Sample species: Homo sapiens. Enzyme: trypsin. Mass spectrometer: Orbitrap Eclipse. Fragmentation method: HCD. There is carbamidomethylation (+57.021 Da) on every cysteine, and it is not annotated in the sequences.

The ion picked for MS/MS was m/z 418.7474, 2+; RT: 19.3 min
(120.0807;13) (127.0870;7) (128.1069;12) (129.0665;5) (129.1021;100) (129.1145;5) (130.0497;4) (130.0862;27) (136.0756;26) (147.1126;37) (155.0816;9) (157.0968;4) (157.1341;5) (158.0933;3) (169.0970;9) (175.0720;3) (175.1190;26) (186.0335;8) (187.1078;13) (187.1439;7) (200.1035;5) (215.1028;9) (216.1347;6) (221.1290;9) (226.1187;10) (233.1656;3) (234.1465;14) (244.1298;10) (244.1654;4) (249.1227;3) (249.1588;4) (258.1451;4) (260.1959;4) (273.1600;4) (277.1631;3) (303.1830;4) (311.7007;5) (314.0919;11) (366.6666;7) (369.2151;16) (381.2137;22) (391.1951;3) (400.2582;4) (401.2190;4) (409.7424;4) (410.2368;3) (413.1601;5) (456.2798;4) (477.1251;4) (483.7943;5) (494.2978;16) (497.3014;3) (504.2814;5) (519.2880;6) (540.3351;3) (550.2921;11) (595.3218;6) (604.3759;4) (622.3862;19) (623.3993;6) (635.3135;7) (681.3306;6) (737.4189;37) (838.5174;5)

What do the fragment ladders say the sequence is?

A precursor at m/z 418.7474 with charge 2+ means a neutral mass of 835.480 Da.

From a start of water plus a proton (19.018), the y ions read from the C-terminal end:
y1 147.1126: +128.0948 = K
y2 234.1465: +87.0339 = S
y3 381.2137: +147.0672 = F
y4 494.2978: +113.0841 = L/I
y5 622.3862: +128.0884 = K
y6 737.4189: +115.0327 = D
Whole peptide (MH+) minus the last y ion: 99.07 = V

b ladder, read from the N-terminal end, beginning with a proton (1.007):
b2 215.1028: +214.0955 = maybe D + V; order not shown
b4 456.2798: +241.1770 = maybe K + L/I; order not shown
From: last b ion; to: whole peptide (MH+ - H2O); difference: 362.20 = a gap, left open

The matching sequence is VDKIFSK, which has a calculated mass of 835.480 Da. Caveat: nothing in these steps tells L from I.

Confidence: confident
Assigned peaks: y1 (147.1126); y2 (234.1465); y3 (381.2137); y4 (494.2978); y5 (622.3862); y5++ (311.7007); y6 (737.4189); y6++ (369.2151); b2 (215.1028); b4 (456.2798); y1-H2O (129.1021); y1-NH3 (130.0862); y2-H2O (216.1347); y5-H2O (604.3759); y5-NH3++ (303.1830); a2 (187.1078); parent-H2O++ (409.7424); parent-NH3++ (410.2368); DKIF internal (504.2814); imm F (120.0807)